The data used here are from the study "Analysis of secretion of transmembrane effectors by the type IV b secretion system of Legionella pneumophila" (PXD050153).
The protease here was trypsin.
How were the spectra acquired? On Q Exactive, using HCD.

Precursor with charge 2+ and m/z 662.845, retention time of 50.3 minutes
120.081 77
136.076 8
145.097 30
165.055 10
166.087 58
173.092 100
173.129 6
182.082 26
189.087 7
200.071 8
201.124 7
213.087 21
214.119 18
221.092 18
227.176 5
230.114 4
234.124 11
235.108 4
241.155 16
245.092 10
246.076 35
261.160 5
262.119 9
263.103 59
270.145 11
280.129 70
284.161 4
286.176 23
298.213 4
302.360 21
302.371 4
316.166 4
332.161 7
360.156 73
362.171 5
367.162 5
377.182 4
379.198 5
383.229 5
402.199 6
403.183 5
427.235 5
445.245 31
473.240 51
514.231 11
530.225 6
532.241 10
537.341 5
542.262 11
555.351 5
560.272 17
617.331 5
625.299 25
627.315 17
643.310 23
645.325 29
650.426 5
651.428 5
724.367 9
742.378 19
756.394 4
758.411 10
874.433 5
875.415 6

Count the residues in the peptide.
12 residues.

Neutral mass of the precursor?
1323.675 Da, the result of (m/z minus 1.00728) times 2.

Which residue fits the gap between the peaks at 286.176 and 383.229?
Gap 97.053: proline (P), residue mass 97.053.

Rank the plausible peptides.
TAIPDFISTVNF (0.99)

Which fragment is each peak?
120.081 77 immonium F
136.076 8 ?
145.097 30 a2
165.055 10 ?
166.087 58 y1
173.092 100 b2
173.129 6 int IS-28
182.082 26 ?
189.087 7 int ST
200.071 8 ?
201.124 7 int IS
213.087 21 int PD
214.119 18 int VN
221.092 18 ?
227.176 5 ?
230.114 4 ?
234.124 11 ?
235.108 4 ?
241.155 16 ?
245.092 10 ?
246.076 35 ?
261.160 5 int FI
262.119 9 y2-18
263.103 59 y2-17
270.145 11 ?
280.129 70 y2
284.161 4 ?
286.176 23 b3
298.213 4 ?
302.360 21 ?
302.371 4 ?
316.166 4 ?
332.161 7 ?
360.156 73 int PDF
362.171 5 y3-17
367.162 5 ?
377.182 4 ?
379.198 5 y3
383.229 5 b4
402.199 6 int STVN
403.183 5 ?
427.235 5 ?
445.245 31 ?
473.240 51 int IPDF
514.231 11 ?
530.225 6 ?
532.241 10 ?
537.341 5 ?
542.262 11 ?
555.351 5 ?
560.272 17 int PDFIS
617.331 5 a6
625.299 25 ?
627.315 17 b6-18
643.310 23 ?
645.325 29 b6
650.426 5 ?
651.428 5 ?
724.367 9 ?
742.378 19 ?
756.394 4 ?
758.411 10 b7
874.433 5 ?
875.415 6 ?